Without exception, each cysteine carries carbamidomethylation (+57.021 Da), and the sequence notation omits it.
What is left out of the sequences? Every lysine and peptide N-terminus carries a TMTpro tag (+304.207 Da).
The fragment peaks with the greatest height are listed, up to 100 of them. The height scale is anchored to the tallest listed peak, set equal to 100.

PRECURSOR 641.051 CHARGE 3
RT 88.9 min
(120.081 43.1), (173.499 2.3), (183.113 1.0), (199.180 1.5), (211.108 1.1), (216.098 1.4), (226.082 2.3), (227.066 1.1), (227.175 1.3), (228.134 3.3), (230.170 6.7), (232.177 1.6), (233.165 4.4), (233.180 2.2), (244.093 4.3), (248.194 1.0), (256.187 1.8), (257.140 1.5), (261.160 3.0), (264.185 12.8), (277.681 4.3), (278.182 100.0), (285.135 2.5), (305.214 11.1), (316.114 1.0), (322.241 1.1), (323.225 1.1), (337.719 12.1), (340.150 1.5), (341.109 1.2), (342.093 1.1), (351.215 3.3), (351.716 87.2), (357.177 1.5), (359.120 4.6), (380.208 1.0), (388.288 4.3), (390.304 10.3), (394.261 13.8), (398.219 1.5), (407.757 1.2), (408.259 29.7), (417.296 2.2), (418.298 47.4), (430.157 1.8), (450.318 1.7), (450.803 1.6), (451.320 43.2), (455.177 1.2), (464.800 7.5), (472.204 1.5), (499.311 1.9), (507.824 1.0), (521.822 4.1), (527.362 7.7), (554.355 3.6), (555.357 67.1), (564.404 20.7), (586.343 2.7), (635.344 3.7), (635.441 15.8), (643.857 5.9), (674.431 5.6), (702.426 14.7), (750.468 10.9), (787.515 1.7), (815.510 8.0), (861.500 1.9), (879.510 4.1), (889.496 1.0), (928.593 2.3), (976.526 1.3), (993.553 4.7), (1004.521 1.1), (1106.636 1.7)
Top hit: IHFLLNEDALK
Match confidence: 99%
Modifications: only the fixed ones
Calculated mass: 1920.1330 Da
Matched intensity: 87%
Cleavages seen: 10 of 10
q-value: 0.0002
Measured neutral mass: 1920.131 Da
Fragment assignments:
120.08,immonium F
199.18,int. LL-28
216.10,int. NE-28
226.08,int. NE-18
227.18,int. LL
228.13,int. LN
233.17,int. FL-28
244.09,int. NE
257.14,int. HF-28
261.16,int. FL
278.18,b2^2+
285.14,int. HF
305.21,cleaved tag
316.11,int. EDA
341.11,int. NED-18
351.72,b3^2+
357.18,int. LNE
359.12,int. NED
390.30,a1
398.22,int. HFL
408.26,b4^2+
418.30,b1
430.16,int. NEDA
451.32,y1
464.80,b5^2+
472.20,int. LNED
521.82,b6^2+
527.36,a2
555.36,b2
564.40,y2
586.34,b7^2+
635.34,b8-17^2+
635.44,y3
643.86,b8^2+
674.43,a3
702.43,b3
750.47,y4
787.52,a4
815.51,b4
861.50,y5-18
879.51,y5
928.59,b5
976.53,y6-17
993.55,y6
1106.64,y7

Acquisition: Sample from Rattus norvegicus. Sample details: material: whole brain. Digest: trypsin. The mass spectrometer used was Orbitrap Fusion, with HCD as the fragmentation method.